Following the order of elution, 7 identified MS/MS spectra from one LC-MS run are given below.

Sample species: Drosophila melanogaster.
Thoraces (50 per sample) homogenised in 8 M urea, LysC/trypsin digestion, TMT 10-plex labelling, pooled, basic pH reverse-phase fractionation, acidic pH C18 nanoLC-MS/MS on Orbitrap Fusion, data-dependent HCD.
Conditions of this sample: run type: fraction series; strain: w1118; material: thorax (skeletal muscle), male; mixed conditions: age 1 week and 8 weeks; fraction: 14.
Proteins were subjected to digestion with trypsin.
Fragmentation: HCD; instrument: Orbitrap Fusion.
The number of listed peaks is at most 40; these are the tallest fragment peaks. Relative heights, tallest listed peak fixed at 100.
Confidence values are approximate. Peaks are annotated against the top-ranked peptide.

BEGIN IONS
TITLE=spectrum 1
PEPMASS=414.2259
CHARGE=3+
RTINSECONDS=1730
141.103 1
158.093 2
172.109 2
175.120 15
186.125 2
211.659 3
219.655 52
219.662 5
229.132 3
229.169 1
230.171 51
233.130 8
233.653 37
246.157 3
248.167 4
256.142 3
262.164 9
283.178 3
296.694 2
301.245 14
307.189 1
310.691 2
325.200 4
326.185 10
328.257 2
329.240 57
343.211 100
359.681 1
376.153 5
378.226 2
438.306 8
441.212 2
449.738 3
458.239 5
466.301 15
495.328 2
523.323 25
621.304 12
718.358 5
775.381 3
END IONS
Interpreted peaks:
175.120 → y1 +R
246.157 → y2 +A
343.211 → y3 +P
172.109 → y3 2+
458.239 → y4 +D
621.304 → y5 +Y
718.358 → y6 +P
359.681 → y6 2+
775.381 → y7 +G
329.240 → b1 +[TMT6plex]-V
466.301 → b2 +H
233.653 → b2 2+
523.323 → b3 +G
262.164 → b3 2+
310.691 → b4 2+ +P
449.738 → b6 2+ +YD
158.093 → y1-NH3
229.132 → y2-NH3
325.200 → y3-H2O
326.185 → y3-NH3
441.212 → y4-NH3
301.245 → a1
438.306 → a2
495.328 → a3
376.153 → internal PYD
230.171 → whole tag
Suggested sequence: [TMT6plex]-VHGPYDPAR (0.99)
Elemental formula: C53[13C]4H86N15[15N]O15 | Share of listed intensity explained: 82% | Bonds covered: 8 of 8

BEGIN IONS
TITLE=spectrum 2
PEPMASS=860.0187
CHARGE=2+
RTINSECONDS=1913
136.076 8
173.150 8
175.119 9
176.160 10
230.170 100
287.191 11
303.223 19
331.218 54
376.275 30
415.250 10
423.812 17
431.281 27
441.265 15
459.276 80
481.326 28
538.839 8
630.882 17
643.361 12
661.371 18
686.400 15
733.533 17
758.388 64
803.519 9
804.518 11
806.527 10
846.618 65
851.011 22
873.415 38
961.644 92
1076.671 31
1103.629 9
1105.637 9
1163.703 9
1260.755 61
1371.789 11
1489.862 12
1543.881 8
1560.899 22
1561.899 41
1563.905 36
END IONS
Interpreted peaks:
376.275 → y1 +K[TMT6plex]
733.533 → y2 +K[TMT6plex]
846.618 → y3 +L
961.644 → y4 +D
481.326 → y4 2+
1076.671 → y5 +D
538.839 → y5 2+
1163.703 → y6 +S
1260.755 → y7 +P
630.882 → y7 2+
331.218 → b1 +[TMT6plex]-T
459.276 → b2 +Q
643.361 → b4 +PS
758.388 → b5 +D
873.415 → b6 +D
1371.789 → y8-NH3
686.400 → y8-NH3 2+
441.265 → b2-H2O
303.223 → a1
431.281 → a2
851.011 → parent-H2O 2+
230.170 → whole tag
Suggested sequence: [TMT6plex]-TQPSDDLK[TMT6plex]K[TMT6plex] (0.99)
Elemental formula: C67[13C]12H134N15[15N]3O23 | Share of listed intensity explained: 76% | Bonds covered: 8 of 8

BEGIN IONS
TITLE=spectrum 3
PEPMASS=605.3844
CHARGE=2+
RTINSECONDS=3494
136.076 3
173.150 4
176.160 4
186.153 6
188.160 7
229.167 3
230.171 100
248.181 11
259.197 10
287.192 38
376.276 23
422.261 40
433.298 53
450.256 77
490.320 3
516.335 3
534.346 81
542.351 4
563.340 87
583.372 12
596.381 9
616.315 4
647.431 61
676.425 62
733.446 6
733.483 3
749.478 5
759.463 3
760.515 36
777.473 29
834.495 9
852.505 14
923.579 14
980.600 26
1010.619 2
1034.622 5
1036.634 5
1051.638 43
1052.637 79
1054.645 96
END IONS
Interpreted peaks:
376.276 → y1 +K[TMT6plex]
433.298 → y2 +G
534.346 → y3 +T
647.431 → y4 +L
760.515 → y5 +L
923.579 → y6 +Y
287.192 → b1 +[TMT6plex]-G
450.256 → b2 +Y
563.340 → b3 +L
676.425 → b4 +L
777.473 → b5 +T
834.495 → b6 +G
516.335 → y3-H2O
759.463 → b5-H2O
259.197 → a1
422.261 → a2
749.478 → a5
596.381 → parent-H2O 2+
136.076 → immonium Y
230.171 → whole tag
Suggested sequence: [TMT6plex]-GYLLTGK[TMT6plex] (0.99)
Elemental formula: C51[13C]8H98N10[15N]2O14 | Share of listed intensity explained: 69% | Bonds covered: 6 of 6

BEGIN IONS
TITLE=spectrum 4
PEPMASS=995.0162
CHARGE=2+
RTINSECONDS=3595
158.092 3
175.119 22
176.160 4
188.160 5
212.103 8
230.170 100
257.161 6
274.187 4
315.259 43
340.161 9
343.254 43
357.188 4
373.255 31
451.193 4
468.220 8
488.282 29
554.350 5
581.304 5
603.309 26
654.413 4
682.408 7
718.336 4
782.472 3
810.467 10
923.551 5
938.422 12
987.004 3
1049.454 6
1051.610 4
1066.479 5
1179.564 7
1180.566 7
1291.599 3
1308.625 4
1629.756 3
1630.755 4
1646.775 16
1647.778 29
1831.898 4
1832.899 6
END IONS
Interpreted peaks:
175.119 → y1 +R
274.187 → y2 +V
373.255 → y3 +V
488.282 → y4 +D
603.309 → y5 +D
718.336 → y6 +D
938.422 → y8 +GY
1066.479 → y9 +Q
1179.564 → y10 +L
1646.775 → y14
343.254 → b1 +[TMT6plex]-L
554.350 → b3 +PN
682.408 → b4 +Q
810.467 → b5 +Q
923.551 → b6 +L
1051.610 → b7 +Q
158.092 → y1-NH3
257.161 → y2-NH3
1049.454 → y9-NH3
1629.756 → y14-NH3
315.259 → a1
654.413 → a4
782.472 → a5
212.103 → internal PN
340.161 → internal PNQ
468.220 → internal PNQQ
581.304 → internal PNQQL
230.170 → whole tag
1180.566 → y10 M+1
1630.755 → y14-NH3 M+1
1647.778 → y14 M+1
Suggested sequence: [TMT6plex]-LPNQQLQGYDDDVVR (0.99)
Elemental formula: C83[13C]4H138N23[15N]O29 | Share of listed intensity explained: 93% | Bonds covered: 12 of 14

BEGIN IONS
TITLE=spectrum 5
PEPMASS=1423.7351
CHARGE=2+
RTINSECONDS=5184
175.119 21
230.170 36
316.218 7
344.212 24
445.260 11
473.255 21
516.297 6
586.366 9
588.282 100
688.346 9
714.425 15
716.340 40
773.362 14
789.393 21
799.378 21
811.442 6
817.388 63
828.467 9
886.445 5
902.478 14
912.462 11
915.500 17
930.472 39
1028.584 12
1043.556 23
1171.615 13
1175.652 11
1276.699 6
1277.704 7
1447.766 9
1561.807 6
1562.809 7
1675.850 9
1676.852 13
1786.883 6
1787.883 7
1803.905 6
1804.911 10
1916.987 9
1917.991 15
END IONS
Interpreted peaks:
175.119 → y1 +R
586.366 → y5
714.425 → y7 +GA
828.467 → y8 +N
915.500 → y9 +S
1028.584 → y10 +L
1175.652 → y11 +F
1276.699 → y12 +T
1447.766 → y14 +GN
1561.807 → y15 +N
1675.850 → y16 +N
1803.905 → y17 +Q
1916.987 → y18 +L
344.212 → b1 +[TMT6plex]-N
473.255 → b2 +E
588.282 → b3 +D
716.340 → b4 +Q
817.388 → b5 +T
930.472 → b6 +I
1043.556 → b7 +L
1171.615 → b8 +Q
811.442 → y8-NH3
1786.883 → y17-NH3
799.378 → b5-H2O
912.462 → b6-H2O
316.218 → a1
445.260 → a2
688.346 → a4
789.393 → a5
902.478 → a6
230.170 → whole tag
1277.704 → y12 M+1
1562.809 → y15 M+1
1676.852 → y16 M+1
1787.883 → y17-NH3 M+1
1804.911 → y17 M+1
1917.991 → y18 M+1
Suggested sequence: [TMT6plex]-NEDQTILQNNGNTFLSNGAGQIIR (0.99)
Elemental formula: C117[13C]4H197N36[15N]O42 | Share of listed intensity explained: 96% | Bonds covered: 18 of 23

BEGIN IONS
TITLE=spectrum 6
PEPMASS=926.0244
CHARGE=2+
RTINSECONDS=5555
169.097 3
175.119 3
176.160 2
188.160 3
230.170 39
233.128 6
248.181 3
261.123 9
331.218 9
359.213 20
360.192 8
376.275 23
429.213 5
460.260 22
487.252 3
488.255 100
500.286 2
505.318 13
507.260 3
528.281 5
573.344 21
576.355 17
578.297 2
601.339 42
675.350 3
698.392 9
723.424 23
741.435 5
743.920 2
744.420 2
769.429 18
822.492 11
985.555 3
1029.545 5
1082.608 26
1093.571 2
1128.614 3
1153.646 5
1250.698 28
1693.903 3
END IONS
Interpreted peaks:
376.275 → y1 +K[TMT6plex]
505.318 → y2 +E
576.355 → y3 +A
723.424 → y4 +F
822.492 → y5 +V
985.555 → y6 +Y
1082.608 → y7 +P
1153.646 → y8 +A
1250.698 → y9 +P
359.213 → b1 +[TMT6plex]-E
488.255 → b2 +E
601.339 → b3 +I
698.392 → b4 +P
769.429 → b5 +A
1029.545 → b7 +PY
1128.614 → b8 +V
331.218 → a1
460.260 → a2
573.344 → a3
741.435 → a5
169.097 → internal PA
233.128 → internal PY-CO
261.123 → internal PY
360.192 → internal PYV
429.213 → internal PAPY
507.260 → internal PYVF
528.281 → internal PAPYV
578.297 → internal PYVFA
675.350 → internal PAPYVF
230.170 → whole tag
Suggested sequence: [TMT6plex]-EEIPAPYVFAEK[TMT6plex] (0.90)
Elemental formula: C82[13C]8H137N15[15N]2O24 | Share of listed intensity explained: 95% | Bonds covered: 11 of 11

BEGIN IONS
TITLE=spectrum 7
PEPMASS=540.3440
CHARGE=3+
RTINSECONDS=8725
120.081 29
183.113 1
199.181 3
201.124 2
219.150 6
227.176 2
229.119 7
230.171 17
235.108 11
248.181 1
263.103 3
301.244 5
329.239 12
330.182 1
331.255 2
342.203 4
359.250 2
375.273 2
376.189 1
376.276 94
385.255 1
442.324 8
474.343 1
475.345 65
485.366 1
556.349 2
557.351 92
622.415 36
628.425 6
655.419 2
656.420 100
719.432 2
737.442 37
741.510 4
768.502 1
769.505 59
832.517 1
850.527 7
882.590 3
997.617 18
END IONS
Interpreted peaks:
376.276 → y1 +K[TMT6plex]
475.345 → y2 +V
622.415 → y3 +F
737.442 → y4 +D
850.527 → y5 +L
329.239 → b1 +[TMT6plex]-V
442.324 → b2 +I
557.351 → b3 +D
656.420 → b4 +V
769.505 → b5 +L
882.590 → b6 +L
997.617 → b7 +D
359.250 → y1-NH3
719.432 → y4-H2O
832.517 → y5-H2O
301.244 → a1
628.425 → a4
741.510 → a5
199.181 → internal LL-CO
201.124 → internal ID-CO
227.176 → internal LL
229.119 → internal ID
235.108 → internal DF-CO
263.103 → internal DF
342.203 → internal LLD
376.189 → internal LDF
120.081 → immonium F
230.171 → whole tag
Suggested sequence: [TMT6plex]-VIDVLLDFVK[TMT6plex] (0.99)
Elemental formula: C72[13C]8H133N13[15N]2O19 | Share of listed intensity explained: 97% | Bonds covered: 9 of 9